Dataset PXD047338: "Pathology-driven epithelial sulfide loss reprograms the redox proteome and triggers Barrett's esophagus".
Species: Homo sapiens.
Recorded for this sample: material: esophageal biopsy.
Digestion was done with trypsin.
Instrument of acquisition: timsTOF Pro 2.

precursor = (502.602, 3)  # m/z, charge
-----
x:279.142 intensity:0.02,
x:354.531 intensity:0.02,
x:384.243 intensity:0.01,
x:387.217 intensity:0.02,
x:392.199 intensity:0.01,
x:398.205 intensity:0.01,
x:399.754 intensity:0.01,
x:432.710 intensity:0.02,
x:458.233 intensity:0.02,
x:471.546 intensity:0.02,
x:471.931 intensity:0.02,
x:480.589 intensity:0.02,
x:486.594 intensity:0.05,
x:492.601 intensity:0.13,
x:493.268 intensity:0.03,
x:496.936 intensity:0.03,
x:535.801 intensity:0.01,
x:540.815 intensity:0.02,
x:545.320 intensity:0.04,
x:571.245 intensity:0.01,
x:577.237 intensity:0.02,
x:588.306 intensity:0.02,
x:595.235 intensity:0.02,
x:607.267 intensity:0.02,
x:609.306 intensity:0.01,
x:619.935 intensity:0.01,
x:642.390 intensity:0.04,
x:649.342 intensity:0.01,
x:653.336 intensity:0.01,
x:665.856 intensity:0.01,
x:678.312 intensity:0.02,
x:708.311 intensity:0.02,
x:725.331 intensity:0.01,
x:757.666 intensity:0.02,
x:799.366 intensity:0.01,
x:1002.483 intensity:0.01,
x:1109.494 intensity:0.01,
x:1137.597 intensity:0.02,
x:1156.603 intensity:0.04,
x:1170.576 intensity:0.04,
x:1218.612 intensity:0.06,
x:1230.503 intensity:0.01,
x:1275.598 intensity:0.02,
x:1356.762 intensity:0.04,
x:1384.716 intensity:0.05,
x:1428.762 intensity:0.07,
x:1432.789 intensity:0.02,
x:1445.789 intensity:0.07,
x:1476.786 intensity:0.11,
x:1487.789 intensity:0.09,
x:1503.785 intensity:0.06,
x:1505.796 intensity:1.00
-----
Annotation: none
Hits: unassigned
Measured neutral mass: 1504.784 Da